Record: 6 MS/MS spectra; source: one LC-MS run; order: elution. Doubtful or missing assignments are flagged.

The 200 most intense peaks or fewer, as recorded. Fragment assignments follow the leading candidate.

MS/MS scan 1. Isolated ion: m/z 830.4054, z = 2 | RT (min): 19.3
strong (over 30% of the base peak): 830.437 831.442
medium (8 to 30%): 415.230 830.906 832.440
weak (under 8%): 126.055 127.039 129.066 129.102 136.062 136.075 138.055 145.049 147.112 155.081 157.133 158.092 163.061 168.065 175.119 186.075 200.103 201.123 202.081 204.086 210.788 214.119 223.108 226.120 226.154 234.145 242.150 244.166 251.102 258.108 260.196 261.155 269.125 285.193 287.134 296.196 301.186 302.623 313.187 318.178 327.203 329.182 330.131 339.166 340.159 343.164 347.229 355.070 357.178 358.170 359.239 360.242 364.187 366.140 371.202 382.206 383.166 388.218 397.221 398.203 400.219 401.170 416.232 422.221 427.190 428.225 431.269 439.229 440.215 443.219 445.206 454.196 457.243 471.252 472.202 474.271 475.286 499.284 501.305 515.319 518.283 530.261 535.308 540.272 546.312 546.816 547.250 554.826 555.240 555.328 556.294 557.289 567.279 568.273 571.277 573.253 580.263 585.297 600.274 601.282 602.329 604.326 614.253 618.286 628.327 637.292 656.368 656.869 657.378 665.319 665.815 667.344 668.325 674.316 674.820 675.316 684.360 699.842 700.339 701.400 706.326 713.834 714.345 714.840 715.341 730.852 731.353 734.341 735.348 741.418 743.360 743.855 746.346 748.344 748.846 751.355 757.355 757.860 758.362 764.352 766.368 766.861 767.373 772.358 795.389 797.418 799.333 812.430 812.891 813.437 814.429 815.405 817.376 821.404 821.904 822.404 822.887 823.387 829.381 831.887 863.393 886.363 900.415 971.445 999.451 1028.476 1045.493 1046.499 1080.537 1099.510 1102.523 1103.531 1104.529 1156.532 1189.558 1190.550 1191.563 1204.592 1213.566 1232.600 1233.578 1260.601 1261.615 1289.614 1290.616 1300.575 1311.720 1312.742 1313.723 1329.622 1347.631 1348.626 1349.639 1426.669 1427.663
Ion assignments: y1 at 147.112, y2 at 234.145, y3 at 371.202, y4 at 428.225, y6 at 556.294, y8 at 797.418, y10 at 1045.493, y11 at 1102.523, y12 at 1189.558, y13 at 1260.601, y14 at 1347.631, y14²⁺ at 674.316, y15²⁺ at 730.852, y16²⁺ at 766.368, b2 at 129.066, b3 at 200.103, b4 at 313.187, b5 at 400.219, b6 at 471.252, b10 at 863.393, b14 at 1232.600, b15 at 1289.614, b16 at 1426.669, b16²⁺ at 713.834, b17²⁺ at 757.355, y1-H2O at 129.102, y10-NH3 at 1028.476, y14-H2O at 1329.622, y14-H2O²⁺ at 665.319, y14-NH3²⁺ at 665.815, b5-H2O at 382.206, b7-H2O at 540.272, b17-H2O²⁺ at 748.344, b17-NH3²⁺ at 748.846, a4 at 285.193, a14 at 1204.592, a15 at 1261.615, precursor-H2O²⁺ at 821.404, internal-GAI at 242.150, internal-GAIS at 329.182, internal-PE[Cation:Na]LQG at 547.250, internal-PE[Cation:Na]LQGA at 618.286, y14²⁺ iso1 at 674.820, y14²⁺ iso2 at 675.316, y15²⁺ iso1 at 731.353, b17²⁺ iso1 at 757.860, b17²⁺ iso2 at 758.362, precursor-H2O²⁺ iso1 at 821.904, precursor-H2O²⁺ iso2 at 822.404, y10 iso1 at 1046.499, y11 iso1 at 1103.531, y11 iso2 at 1104.529, b15 iso1 at 1290.616, y14 iso1 at 1348.626, y14 iso2 at 1349.639, b16 iso1 at 1427.663
Plausible peptides:
  AGAISASGPELQGAGHSK and a sodium ion in place of a proton (+21.982 Da), position not fixed by the fragments, 90%
Source protein: Neuroblast differentiation-associated protein AHNAK (AHNAK, Q09666)

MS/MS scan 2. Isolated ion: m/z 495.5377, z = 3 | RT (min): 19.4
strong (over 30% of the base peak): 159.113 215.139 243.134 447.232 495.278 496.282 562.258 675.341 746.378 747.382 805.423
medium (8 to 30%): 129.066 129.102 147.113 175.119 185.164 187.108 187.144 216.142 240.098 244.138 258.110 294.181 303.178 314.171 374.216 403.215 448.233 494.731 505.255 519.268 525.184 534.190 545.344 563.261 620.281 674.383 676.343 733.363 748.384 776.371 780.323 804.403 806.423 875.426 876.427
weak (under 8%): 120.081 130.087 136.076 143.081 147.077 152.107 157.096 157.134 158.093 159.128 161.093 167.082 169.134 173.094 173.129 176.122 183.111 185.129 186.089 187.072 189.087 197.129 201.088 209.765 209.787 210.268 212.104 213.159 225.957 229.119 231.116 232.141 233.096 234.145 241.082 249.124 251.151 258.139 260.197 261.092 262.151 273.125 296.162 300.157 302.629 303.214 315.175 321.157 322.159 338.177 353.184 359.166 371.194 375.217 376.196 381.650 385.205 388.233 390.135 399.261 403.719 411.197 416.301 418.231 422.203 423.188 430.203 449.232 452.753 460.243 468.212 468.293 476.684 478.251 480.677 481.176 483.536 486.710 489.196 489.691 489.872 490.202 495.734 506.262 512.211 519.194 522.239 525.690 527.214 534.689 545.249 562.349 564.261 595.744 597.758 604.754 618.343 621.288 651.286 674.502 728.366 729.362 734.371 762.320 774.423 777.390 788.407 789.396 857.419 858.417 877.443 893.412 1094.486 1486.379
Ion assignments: no assignments
Plausible peptides: unknown

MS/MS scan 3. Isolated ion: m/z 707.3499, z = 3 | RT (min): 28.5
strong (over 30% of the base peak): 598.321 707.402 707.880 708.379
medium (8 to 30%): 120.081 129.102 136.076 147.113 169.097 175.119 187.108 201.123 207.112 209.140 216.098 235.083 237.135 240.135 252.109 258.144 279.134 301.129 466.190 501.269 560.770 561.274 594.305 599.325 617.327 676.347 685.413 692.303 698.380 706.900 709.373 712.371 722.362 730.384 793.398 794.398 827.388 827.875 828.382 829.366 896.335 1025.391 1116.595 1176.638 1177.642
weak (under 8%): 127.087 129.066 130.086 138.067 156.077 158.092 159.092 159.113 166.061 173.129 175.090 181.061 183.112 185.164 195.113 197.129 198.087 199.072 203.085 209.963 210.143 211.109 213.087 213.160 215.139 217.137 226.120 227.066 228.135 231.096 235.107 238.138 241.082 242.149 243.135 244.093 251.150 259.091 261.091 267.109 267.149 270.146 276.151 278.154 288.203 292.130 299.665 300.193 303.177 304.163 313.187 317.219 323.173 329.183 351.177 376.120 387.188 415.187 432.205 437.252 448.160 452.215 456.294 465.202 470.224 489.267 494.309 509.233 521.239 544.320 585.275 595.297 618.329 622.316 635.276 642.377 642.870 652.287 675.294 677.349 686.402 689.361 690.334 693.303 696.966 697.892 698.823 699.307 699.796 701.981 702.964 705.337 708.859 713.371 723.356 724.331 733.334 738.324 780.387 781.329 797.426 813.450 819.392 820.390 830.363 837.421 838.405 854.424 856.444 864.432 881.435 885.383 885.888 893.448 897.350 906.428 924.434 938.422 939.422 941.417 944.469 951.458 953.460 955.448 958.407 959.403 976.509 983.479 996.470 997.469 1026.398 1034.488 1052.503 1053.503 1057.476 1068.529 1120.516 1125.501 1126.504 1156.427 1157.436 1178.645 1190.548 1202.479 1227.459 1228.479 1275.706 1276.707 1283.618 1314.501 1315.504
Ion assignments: y1 at 147.113, y2 at 276.151, y4 at 501.269, y5 at 598.321, y5²⁺ at 299.665, y6 at 712.371, y7 at 827.388, y8 at 955.448, y9 at 1068.529, y11 at 1283.618, b2 at 216.098, b3 at 329.183, b6 at 724.331, b7 at 837.421, b8 at 924.434, b9 at 1052.503, y1-H2O at 129.102, y1-NH3 at 130.086, y2-H2O at 258.144, y3-NH3 at 387.188, y8-NH3 at 938.422, y12-NH3²⁺ at 690.334, y16-NH3²⁺ at 944.469, b2-H2O at 198.087, b2-NH3 at 199.072, b7-H2O at 819.392, b7-NH3 at 820.390, b8-H2O at 906.428, b9-H2O at 1034.488, internal-PPQ at 323.173, internal-PPQE at 452.215, internal-LEEH at 509.233, y5 iso1 at 599.325, y6 iso1 at 713.371, y8-NH3 iso1 at 939.422, b9 iso1 at 1053.503
Plausible peptides:
  SQLEEHLSQLQDNPPQEK, 99%
Theoretical neutral mass: 2119.0182 Da; Bonds covered: 13 of 17; Source protein: Nuclear mitotic apparatus protein 1 (NUMA1, Q14980); Order taken from the database: S1-Q2, E4-H6, P15-Q16

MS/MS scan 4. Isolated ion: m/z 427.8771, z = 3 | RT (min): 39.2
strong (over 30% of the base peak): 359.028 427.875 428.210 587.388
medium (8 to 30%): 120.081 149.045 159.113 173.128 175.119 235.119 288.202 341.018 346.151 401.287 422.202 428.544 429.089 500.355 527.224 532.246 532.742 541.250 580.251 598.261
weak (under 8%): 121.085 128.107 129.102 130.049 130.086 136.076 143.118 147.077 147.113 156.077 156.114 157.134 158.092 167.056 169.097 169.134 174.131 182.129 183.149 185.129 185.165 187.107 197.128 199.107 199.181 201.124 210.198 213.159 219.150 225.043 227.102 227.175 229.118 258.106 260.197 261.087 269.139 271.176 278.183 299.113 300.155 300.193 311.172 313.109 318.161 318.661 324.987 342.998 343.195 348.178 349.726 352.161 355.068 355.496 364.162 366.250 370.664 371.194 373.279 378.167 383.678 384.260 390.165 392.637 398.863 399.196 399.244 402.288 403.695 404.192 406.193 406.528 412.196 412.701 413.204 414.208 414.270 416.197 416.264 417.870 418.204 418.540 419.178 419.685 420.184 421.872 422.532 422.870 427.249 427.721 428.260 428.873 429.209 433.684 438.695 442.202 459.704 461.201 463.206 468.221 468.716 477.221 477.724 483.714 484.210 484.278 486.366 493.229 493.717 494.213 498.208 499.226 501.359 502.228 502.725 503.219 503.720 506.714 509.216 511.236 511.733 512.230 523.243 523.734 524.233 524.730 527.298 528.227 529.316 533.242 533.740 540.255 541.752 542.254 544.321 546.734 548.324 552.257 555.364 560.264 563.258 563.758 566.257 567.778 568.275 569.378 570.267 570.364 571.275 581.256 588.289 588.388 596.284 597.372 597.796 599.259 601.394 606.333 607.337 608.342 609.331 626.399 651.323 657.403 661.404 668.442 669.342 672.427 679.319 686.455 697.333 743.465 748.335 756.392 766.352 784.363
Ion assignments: y1 at 175.119, y2 at 288.202, y3 at 416.264, y4 at 544.321, y5 at 657.403, y6²⁺ at 412.701, y7²⁺ at 477.221, y8²⁺ at 541.250, y9²⁺ at 597.796, y9³⁺ at 398.863, b2 at 201.124, y1-NH3 at 158.092, y2-NH3 at 271.176, y4-NH3 at 527.298, y6-H2O²⁺ at 403.695, y6-NH3²⁺ at 404.192, y7-H2O²⁺ at 468.221, y7-NH3²⁺ at 468.716, y8-H2O²⁺ at 532.246, b3-H2O at 311.172, a2 at 173.128, precursor-H2O³⁺ at 421.872, precursor-NH3³⁺ at 422.202, precursor³⁺ at 427.875, a2 iso1 at 174.131, y9³⁺ iso1 at 399.196, y6²⁺ iso1 at 413.204, precursor-NH3³⁺ iso1 at 422.532, precursor-NH3³⁺ iso2 at 422.870, precursor³⁺ iso1 at 428.210, precursor³⁺ iso2 at 428.544, y7²⁺ iso1 at 477.724, y8-H2O²⁺ iso1 at 532.742, y8-H2O²⁺ iso2 at 533.242, y8-H2O²⁺ iso3 at 533.740, y8²⁺ iso1 at 541.752, y8²⁺ iso2 at 542.254
Plausible peptides:
  SIQEELQQLR with a calcium ion in place of two protons (+37.947 Da); the site is not settled, 90%
Source protein: Plectin (PLEC, Q15149)

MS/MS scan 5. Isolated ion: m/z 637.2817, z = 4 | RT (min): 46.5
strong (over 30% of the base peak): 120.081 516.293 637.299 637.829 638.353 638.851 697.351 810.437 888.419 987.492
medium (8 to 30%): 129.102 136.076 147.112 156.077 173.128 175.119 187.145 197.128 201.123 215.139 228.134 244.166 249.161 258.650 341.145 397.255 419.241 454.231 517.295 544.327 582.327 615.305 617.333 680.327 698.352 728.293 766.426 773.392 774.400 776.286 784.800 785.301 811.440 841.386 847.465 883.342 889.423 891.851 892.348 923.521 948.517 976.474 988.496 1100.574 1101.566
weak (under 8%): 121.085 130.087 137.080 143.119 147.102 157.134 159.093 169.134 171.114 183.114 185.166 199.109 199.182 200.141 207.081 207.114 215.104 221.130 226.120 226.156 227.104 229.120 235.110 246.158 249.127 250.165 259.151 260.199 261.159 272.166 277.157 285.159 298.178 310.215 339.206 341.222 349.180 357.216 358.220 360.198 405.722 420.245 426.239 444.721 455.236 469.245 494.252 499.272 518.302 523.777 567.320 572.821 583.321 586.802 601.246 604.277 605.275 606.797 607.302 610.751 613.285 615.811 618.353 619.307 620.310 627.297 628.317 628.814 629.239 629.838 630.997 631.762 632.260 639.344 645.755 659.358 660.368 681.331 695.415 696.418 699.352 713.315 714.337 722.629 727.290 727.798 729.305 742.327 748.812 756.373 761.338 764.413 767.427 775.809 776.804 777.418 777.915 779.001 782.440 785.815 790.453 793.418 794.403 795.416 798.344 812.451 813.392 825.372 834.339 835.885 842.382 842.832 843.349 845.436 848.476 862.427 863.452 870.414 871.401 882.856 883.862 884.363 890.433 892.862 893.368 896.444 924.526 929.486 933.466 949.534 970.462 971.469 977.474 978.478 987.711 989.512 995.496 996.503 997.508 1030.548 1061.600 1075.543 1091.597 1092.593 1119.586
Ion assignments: y1 at 175.119, y3 at 419.241, y4 at 516.293, y4²⁺ at 258.650, y6 at 764.413, b2 at 201.123, b12²⁺ at 645.755, b13²⁺ at 727.290, b14²⁺ at 784.800, b15²⁺ at 834.339, b16²⁺ at 891.851, y4-NH3 at 499.272, b2-H2O at 183.114, b14-NH3²⁺ at 776.286, b16-NH3²⁺ at 883.342, a2 at 173.128, imm. F at 120.081, imm. Y at 136.076, imm. F iso1 at 121.085, imm. Y iso1 at 137.080, y4²⁺ iso1 at 259.151, y3 iso1 at 420.245, y4 iso1 at 517.295, y4 iso2 at 518.302, b13²⁺ iso1 at 727.798, b14²⁺ iso1 at 785.301, b16²⁺ iso1 at 892.348
Plausible peptides:
  VTYHPDGPEGQAYDVDFTPPFR, carrying a calcium ion in place of two protons (+37.947 Da) at an undetermined site, 40%
  another sequence or form, 60%

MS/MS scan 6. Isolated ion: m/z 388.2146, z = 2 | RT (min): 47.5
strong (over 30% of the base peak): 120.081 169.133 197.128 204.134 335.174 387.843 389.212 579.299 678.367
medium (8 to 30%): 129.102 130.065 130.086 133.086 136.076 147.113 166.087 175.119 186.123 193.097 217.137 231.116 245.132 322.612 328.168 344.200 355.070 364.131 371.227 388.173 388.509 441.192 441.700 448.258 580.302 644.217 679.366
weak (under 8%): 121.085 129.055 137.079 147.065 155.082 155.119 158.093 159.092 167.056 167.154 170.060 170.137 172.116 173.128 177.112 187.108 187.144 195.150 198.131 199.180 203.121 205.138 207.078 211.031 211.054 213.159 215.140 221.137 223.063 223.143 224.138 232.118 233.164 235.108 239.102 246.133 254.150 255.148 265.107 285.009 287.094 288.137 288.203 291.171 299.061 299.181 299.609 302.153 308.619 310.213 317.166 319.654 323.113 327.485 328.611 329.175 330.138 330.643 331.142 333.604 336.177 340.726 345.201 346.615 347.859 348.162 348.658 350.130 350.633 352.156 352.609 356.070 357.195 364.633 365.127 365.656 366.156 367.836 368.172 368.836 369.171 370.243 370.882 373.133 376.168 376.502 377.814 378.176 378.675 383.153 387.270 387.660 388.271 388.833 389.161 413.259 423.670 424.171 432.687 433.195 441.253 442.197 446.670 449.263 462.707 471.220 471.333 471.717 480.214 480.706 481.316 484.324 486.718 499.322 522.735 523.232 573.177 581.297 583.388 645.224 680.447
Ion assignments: y1 at 147.113, y2 at 204.134, y3 at 335.174, y4 at 448.258, y5 at 579.299, y6 at 678.367, b2 at 197.128, b3 at 328.168, b4 at 441.253, y1-H2O at 129.102, y1-NH3 at 130.086, y2-H2O at 186.123, y2-NH3 at 187.108, y3-H2O at 317.166, a2 at 169.133, a4 at 413.259, internal-VM-CO at 203.121, internal-ML-CO at 217.137, internal-VM at 231.116, internal-ML at 245.132, internal-LMG at 302.153, internal-VML at 344.200, internal-MLMG at 433.195, a2 iso1 at 170.137, b2 iso1 at 198.131, y2 iso1 at 205.138, internal-VM iso1 at 232.118, internal-ML iso1 at 246.133, y3 iso1 at 336.177, internal-VML iso1 at 345.201, y4 iso1 at 449.263, y5 iso1 at 580.302, y6 iso1 at 679.366
Plausible peptides:
  PVMLMGK, 99%
Theoretical neutral mass: 774.4132 Da; Bonds covered: 6 of 6; Source protein: Adenosine 3'-phospho 5'-phosphosulfate transporter 1 (SLC35B2, Q8TB61); Order taken from the database: none

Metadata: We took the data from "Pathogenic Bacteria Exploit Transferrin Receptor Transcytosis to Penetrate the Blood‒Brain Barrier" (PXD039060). Sample organism: Homo sapiens. Bacteria cross-linked to magnetic beads infected HBMECs (4 h); cells lysed by needle, bacteria-containing vesicles isolated magnetically, boiled in SDS buffer, SDS-PAGE; LC-MS/MS on Q Exactive HF, Proteome Discoverer. The sample: strain: HBMEC (human brain microvascular endothelial cells). Digestion was done with trypsin. MS/MS on Q Exactive HF, fragmentation by HCD.